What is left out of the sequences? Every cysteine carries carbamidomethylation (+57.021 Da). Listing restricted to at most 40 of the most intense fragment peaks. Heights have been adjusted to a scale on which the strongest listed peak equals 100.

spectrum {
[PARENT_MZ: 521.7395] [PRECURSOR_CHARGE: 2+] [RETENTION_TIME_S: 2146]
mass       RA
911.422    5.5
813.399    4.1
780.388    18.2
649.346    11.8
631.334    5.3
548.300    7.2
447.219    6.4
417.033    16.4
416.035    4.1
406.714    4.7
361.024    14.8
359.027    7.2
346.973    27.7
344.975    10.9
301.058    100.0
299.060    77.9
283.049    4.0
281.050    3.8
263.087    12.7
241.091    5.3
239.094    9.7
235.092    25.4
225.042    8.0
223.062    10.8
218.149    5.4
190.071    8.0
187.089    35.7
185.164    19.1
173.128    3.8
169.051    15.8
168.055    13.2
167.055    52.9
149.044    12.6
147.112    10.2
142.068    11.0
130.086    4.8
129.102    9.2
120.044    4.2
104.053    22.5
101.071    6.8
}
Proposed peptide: MMMTSGTGVK
Confidence in the match: 99%
Calculated monoisotopic mass: 1041.4657 Da | Precursor mass error: -1.2 ppm | Source protein: ADP/ATP translocase (DASC09_022960, A0AAV5QJW1) | Location: 238-247
Assigned peaks: immonium M 104.05, y1-H2O 129.10, y1-NH3 130.09, y1 147.11, a2 235.09, b2 263.09, y6 548.30, y7-H2O 631.33, y7 649.35, y8 780.39, y9 911.42

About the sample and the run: Sample organism: Saccharomycopsis capsularis. Enzyme: trypsin. Acquisition: HCD on Q Exactive.